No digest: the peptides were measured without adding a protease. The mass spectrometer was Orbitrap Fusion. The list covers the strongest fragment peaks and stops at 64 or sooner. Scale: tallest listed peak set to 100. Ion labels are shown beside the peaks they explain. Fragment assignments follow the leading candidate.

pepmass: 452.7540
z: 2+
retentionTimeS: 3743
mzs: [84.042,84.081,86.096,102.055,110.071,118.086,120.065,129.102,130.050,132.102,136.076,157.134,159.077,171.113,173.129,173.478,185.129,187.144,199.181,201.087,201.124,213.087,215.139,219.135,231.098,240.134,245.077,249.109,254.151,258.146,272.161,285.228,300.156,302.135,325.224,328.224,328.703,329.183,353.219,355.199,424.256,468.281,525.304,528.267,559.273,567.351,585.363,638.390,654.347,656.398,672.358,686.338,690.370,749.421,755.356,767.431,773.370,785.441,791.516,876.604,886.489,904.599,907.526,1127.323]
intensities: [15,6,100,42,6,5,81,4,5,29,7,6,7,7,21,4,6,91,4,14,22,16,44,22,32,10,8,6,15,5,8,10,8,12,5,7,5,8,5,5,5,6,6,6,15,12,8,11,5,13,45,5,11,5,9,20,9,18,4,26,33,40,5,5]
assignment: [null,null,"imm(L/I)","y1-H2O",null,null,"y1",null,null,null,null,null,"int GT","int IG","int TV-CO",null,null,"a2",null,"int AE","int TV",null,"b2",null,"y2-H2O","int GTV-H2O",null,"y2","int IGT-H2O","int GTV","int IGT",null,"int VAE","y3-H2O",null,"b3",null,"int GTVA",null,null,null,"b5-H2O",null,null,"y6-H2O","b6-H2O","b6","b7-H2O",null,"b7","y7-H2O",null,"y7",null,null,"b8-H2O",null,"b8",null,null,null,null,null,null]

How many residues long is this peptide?
Residues: 9.

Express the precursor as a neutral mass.
The neutral mass is 903.493 Da, from (m/z − 1.00728) × 2.

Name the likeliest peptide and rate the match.
TLIGTVAET (prob. 95%)